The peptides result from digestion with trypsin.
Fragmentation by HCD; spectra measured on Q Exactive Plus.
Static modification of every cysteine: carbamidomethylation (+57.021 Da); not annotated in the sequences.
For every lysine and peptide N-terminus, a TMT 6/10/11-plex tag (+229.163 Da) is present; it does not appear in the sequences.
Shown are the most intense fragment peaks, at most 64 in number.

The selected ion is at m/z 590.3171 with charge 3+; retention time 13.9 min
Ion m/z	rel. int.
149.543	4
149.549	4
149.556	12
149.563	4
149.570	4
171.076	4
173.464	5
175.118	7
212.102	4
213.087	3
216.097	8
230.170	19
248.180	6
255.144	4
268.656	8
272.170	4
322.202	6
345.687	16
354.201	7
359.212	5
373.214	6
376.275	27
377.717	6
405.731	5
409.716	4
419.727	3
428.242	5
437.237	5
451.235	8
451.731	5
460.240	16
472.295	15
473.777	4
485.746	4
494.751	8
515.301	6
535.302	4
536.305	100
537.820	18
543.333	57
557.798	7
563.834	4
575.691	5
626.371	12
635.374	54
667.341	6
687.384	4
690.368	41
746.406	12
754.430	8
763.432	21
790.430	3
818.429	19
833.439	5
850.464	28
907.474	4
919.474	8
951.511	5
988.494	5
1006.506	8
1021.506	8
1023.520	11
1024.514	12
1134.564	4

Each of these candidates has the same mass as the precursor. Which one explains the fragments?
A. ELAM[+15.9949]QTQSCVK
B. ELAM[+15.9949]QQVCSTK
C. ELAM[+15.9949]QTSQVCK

C, sequence ELAM[+15.9949]QTSQVCK. Matched ions (b and y): 11 for A, 7 for B and 15 for C.

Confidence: high
Identified fragments:
* 216.097 = SQ internal
* 230.170 = intact tag
* 268.656 = y2^2
* 359.212 = b1
* 376.275 = y1
* 472.295 = b2
* 536.305 = y2
* 543.333 = b3
* 626.371 = b4-CH4SO
* 635.374 = y3
* 690.368 = b4
* 746.406 = y4-NH3
* 754.430 = b5-CH4SO
* 763.432 = y4
* 790.430 = a5
* 818.429 = b5
* 833.439 = y5-NH3
* 850.464 = y5
* 919.474 = b6
* 951.511 = y6
* 988.494 = b7-H2O
* 1006.506 = b7
* 1134.564 = b8